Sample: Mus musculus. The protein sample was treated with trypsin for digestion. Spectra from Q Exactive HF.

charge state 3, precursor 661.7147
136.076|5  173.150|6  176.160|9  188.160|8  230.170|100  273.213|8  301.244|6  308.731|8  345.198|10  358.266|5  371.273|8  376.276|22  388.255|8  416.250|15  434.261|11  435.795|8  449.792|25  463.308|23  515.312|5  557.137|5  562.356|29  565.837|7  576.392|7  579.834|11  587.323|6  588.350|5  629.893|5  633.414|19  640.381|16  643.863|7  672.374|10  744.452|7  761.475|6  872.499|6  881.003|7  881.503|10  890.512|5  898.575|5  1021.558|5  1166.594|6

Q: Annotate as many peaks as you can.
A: 230.17 is intact tag, 358.27 is y1-H2O, 376.28 is y1, 463.31 is y2, 576.39 is y3, 633.41 is y4, 640.38 is parent-CH4SO+++, 744.45 is y5-NH3, 761.48 is y5, 872.50 is y6-H2O, 890.51 is y6, 898.58 is b4-CH4SO, 1021.56 is y7

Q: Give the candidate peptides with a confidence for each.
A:
  [TMT6plex]-M[Oxidation]K[TMT6plex]VEMEQGLSK[TMT6plex] (prob. 90%)
  [TMT6plex]-MK[TMT6plex]VEM[Oxidation]EQGLSK[TMT6plex] (prob. 10%)

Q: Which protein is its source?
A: Hexokinase-2 (Hk2, O08528), residues 491 to 501.

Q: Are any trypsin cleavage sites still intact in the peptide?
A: 1 altogether: after K2.